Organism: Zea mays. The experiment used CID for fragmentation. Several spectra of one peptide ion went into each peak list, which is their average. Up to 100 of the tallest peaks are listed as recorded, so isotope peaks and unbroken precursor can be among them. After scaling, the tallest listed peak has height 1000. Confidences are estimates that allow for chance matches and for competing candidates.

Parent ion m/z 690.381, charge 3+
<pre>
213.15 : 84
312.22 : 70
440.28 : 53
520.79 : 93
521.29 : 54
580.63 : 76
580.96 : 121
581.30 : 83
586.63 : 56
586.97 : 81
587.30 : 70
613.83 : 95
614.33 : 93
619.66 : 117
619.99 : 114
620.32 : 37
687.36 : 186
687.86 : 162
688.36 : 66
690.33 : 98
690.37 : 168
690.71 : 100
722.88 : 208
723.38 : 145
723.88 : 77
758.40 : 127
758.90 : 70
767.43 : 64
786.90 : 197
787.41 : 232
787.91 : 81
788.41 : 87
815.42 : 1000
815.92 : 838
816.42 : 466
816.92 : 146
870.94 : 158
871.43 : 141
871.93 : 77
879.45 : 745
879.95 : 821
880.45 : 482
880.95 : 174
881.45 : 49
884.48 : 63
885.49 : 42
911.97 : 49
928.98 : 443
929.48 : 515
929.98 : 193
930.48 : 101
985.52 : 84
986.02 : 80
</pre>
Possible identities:
* VLVQGGAAFADRPPASLPFR, probability 99%
Modifications: none | Formula: C95H149N27O25 | Calculated monoisotopic mass: 2068.1218 Da | Share of listed intensity explained: 95%
Peak annotations: 884.48 -> y8 | 520.79 -> y9^2 | 613.83 -> y11^2 | 687.36 -> y12^2 | 722.88 -> y13^2 | 758.40 -> y14^2 | 786.90 -> y15^2 | 815.42 -> y16^2 | 879.45 -> y17^2 | 586.63 -> y17^3 | 928.98 -> y18^2 | 619.66 -> y18^3 | 985.52 -> y19^2 | 213.15 -> b2 | 312.22 -> b3 | 440.28 -> b4 | 870.94 -> y17-NH3^2 | 690.37 -> precursor^3 | 521.29 -> y9^2 M+1 | 586.97 -> y17^3 M+1 | 587.30 -> y17^3 M+2 | 614.33 -> y11^2 M+1 | 619.99 -> y18^3 M+1 | 620.32 -> y18^3 M+2 | 687.86 -> y12^2 M+1 | 688.36 -> y12^2 M+2 | 690.71 -> precursor^3 M+1 | 723.38 -> y13^2 M+1 | 723.88 -> y13^2 M+2 | 758.90 -> y14^2 M+1 | 787.41 -> y15^2 M+1 | 787.91 -> y15^2 M+2 | 788.41 -> y15^2 M+3 | 815.92 -> y16^2 M+1 | 816.42 -> y16^2 M+2 | 816.92 -> y16^2 M+3 | 871.43 -> y17-NH3^2 M+1 | 871.93 -> y17-NH3^2 M+2 | 879.95 -> y17^2 M+1 | 880.45 -> y17^2 M+2 | 880.95 -> y17^2 M+3 | 885.49 -> y8 M+1 | 929.48 -> y18^2 M+1 | 929.98 -> y18^2 M+2 | 930.48 -> y18^2 M+3 | 986.02 -> y19^2 M+1